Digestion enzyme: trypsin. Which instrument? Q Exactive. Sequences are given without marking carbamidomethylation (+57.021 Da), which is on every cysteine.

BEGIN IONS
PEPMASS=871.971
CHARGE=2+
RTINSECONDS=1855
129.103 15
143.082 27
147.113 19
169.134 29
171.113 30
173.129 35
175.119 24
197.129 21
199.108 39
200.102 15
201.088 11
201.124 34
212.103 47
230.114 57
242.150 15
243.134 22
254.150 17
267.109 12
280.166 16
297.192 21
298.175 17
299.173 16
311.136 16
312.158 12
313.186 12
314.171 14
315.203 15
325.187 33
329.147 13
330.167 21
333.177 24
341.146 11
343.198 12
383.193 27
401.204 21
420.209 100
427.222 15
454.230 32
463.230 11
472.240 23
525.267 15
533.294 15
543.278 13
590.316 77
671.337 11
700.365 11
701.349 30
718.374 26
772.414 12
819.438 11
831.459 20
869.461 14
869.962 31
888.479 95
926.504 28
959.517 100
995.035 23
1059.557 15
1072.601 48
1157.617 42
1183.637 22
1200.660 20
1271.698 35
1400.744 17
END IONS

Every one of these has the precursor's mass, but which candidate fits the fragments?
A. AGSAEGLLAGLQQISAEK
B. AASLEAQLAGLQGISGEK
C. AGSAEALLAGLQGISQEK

Which one? B, AASLEAQLAGLQGISGEK. b and y ions matched in the spectrum: 1 for A, 19 for B and 2 for C.

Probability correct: 0.99
Labelled peaks:
y1	147.113
y3	333.177
y4	420.209
y5	533.294
y6	590.316
y7	718.374
y8	831.459
y9	888.479
y10	959.517
y11	1072.601
y12	1200.660
y13	1271.698
y14	1400.744
b2	143.082
b3	230.114
b4	343.198
b5	472.240
b6	543.278
b7	671.337
y1-H2O	129.103
y7-H2O	700.365
y7-NH3	701.349
y12-NH3	1183.637
b3-H2O	212.103
b4-H2O	325.187
b5-H2O	454.230
b6-H2O	525.267
a4	315.203
GL internal	171.113
SL-CO internal	173.129
AQ internal	200.102
EA internal	201.088
SL internal	201.124
QL internal	242.150
LE internal	243.134
GLQ internal	299.173
EAQ-H2O internal	311.136
SLE-H2O internal	312.158
AQL internal	313.186
LEA internal	314.171
EAQ internal	329.147
SLE internal	330.167
ASLE internal	401.204